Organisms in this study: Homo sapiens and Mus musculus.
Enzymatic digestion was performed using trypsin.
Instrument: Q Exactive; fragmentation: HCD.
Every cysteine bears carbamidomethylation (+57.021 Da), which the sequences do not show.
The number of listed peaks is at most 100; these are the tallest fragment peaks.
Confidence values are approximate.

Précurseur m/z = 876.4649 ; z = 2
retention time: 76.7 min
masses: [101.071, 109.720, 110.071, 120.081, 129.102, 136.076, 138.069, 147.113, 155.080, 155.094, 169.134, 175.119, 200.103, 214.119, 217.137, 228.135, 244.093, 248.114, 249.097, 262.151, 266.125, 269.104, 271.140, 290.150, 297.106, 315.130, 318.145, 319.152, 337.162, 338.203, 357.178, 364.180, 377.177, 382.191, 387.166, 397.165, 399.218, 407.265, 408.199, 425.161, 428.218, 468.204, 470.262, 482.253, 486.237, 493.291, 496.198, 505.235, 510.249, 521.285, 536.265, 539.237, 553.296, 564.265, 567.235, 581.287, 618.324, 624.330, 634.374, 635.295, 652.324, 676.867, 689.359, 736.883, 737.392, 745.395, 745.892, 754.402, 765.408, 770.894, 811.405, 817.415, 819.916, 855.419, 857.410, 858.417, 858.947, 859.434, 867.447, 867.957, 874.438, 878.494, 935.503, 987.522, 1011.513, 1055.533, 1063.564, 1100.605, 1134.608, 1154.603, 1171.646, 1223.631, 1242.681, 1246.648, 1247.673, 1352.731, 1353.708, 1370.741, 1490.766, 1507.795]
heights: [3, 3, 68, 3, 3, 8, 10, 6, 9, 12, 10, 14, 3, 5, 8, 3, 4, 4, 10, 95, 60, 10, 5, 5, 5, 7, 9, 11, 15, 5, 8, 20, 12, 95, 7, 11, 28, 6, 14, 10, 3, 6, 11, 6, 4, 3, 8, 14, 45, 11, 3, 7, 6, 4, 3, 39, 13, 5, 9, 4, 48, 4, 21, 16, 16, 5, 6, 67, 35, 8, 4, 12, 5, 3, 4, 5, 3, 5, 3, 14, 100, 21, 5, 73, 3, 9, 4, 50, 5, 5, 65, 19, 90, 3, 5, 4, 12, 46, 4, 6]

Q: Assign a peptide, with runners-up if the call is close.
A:
1. LMHQAALLGQALQDSR (99%)

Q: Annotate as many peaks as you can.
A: 874.44 (y8) | 262.15 (y2) | 382.19 (b3) | 1242.68 (y12) | 987.52 (y9) | 110.07 (immonium H) | 754.40 (y14^2+) | 1171.65 (y11) | 266.13 (internal HQ) | 1100.61 (y10) | 652.32 (b6) | 1370.74 (y13) | 510.25 (b4) | 581.29 (b5) | 765.41 (b7) | 878.49 (b8) | 689.36 (y6) | 364.18 (b3-H2O) | 736.88 (b14-H2O^2+) | 337.16 (internal HQA) | 867.96 (p-NH3^2+) | 408.20 (internal HQAA) | 505.24 (y4) | 175.12 (y1) | 618.32 (y5) | 377.18 (y3) | 817.42 (y7) | 1353.71 (y13-NH3) | 397.17 (internal MHQ) | 269.10 (internal MH) | 357.18 (internal LQD) | 217.14 (a2) | 468.20 (internal MHQA) | 745.89 (b14^2+) | 1507.80 (y14) | 482.25 (a4) | 1134.61 (b11) | 271.14 (internal QAA) | 819.92 (y15^2+) | 745.40 (y14-H2O^2+) | 624.33 (a6) | 676.87 (y13-H2O^2+) | 1063.56 (b10) | 635.30 (b6-NH3) | 857.41 (y8-NH3) | 244.09 (internal QD) | 1352.73 (y13-H2O) | 564.27 (b5-NH3) | 1490.77 (b14) | 811.41 (y15-NH3^2+) | 101.07 (immonium Q) | 200.10 (internal QA)

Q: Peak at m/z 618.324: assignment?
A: The ion observed at m/z 618.324 is y5. It represents the last 5 residues (LQDSR), charge 1+.

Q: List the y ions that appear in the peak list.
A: y1, y2, y3, y4, y5, y6, y7, y8, y9, y10, y11, y12, y13, y14 and y15.

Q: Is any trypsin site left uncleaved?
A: No, none.

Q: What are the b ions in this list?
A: b3, b4, b5, b6, b7, b8, b10, b11 and b14.